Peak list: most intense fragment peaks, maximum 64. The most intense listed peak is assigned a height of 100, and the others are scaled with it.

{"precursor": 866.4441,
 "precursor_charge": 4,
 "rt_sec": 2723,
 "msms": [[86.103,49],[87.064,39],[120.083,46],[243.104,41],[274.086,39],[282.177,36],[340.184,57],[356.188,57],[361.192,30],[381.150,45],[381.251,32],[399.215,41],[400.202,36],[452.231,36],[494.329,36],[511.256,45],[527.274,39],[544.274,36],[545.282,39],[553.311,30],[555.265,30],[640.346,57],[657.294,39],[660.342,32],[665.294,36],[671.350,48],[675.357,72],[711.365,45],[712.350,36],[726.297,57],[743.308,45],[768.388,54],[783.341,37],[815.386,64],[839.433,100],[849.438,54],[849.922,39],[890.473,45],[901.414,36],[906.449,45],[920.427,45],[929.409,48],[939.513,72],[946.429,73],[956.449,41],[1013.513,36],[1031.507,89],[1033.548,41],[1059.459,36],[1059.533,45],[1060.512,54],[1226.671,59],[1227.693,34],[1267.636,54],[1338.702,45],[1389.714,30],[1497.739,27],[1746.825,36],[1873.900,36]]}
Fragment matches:
| m/z | ion |
|---|---|
| 839.433 | y8+ |
| 946.429 | b9+ |
| 675.357 | y21+++ |
| 640.346 | y5+ |
| 356.188 | y6++ |
| 849.438 | y18++ |
| 768.388 | y7+ |
| 929.409 | b9-NH3+ |
| 1338.702 | y13+ |
| 381.150 | internal-QDH |
| 711.365 | y6+ |
| 906.449 | y19++ |
| 1059.533 | b10+ |
| 243.104 | b3+ |
| 399.215 | b4+ |
| 452.231 | b5-H2O+ |
| 712.350 | b7-H2O+ |
| 381.251 | internal-PIAV |
Assignment: ANGRAPYTDLPIAVLVNGGSASASEIVAGALQDHK, probable, 90%
Calculated mass: 3461.7903 Da
Precursor error: -12.4 ppm
Share of listed intensity explained: 35%
Species: Helicobacter pylori
Measured neutral mass: 3461.747 Da
Order not fixed by the main ion series: A1-G3, A5-D9, P11-V14, L15-V16, G18-S22, A23-V27, L31-K35

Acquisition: Sample details: organism: Helicobacter pylori. Enzymatic digestion was performed using trypsin.